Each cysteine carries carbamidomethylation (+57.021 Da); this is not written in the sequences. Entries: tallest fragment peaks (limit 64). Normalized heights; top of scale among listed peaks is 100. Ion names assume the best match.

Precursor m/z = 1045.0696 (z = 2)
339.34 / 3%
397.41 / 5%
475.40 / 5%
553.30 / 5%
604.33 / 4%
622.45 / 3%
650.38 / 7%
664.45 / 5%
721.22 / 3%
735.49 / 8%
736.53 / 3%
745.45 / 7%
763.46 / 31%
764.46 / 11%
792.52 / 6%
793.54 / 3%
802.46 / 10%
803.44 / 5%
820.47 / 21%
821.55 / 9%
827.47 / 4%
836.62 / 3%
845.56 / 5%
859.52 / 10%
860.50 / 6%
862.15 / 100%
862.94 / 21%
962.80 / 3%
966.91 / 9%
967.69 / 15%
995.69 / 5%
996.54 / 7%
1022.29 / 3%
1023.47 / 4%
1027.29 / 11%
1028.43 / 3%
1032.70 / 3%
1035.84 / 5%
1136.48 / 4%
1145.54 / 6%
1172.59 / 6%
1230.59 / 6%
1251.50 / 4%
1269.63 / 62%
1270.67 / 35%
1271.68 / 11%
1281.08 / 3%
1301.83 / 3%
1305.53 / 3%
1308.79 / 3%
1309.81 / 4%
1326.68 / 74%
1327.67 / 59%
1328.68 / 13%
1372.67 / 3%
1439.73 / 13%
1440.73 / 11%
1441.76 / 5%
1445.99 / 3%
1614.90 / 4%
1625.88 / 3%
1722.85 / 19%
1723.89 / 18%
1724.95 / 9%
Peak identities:
475.40	y5
604.33	y6 +E
859.52	y9 +AAI
1172.59	y12 +PTD
1269.63	y13 +P
1326.68	y14 +G
1439.73	y15 +L
1625.88	y16 +W
1722.85	y17 +P
862.15	y17²⁺
966.91	y19²⁺ +PL
995.69	y20²⁺ +G
650.38	b6
763.46	b7 +L
820.47	b8 +G
1230.59	b12
1301.83	b13 +A
1372.67	b14 +A
1614.90	b16 +IE
1308.79	y14-H2O
745.45	b7-H2O
802.46	b8-H2O
996.54	b10-H2O
339.34	a4
622.45	a6
735.49	a7
792.52	a8
764.46	b7 isotope
821.55	b8 isotope
860.50	y9 isotope
1270.67	y13 isotope
1327.67	y14 isotope
1440.73	y15 isotope
1723.89	y17 isotope
Peptide matches:
1. VGPLPWLGPPTDAAIEGLASK	0.99
Matched intensity: 77%
Observed mass: 2088.125 Da
Order not shown by the fragments: P3-L4, P10-D12, G17-K21

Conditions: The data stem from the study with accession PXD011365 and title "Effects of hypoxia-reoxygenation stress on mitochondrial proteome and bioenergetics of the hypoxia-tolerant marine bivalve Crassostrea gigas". Biological source: Magallana gigas. Sample conditions: material: gill mitochondria; extract: phosphoprotein-enriched mitochondrial proteins. The digesting enzyme was trypsin. Fragment masses are of low resolution, good to about 0.5 m/z.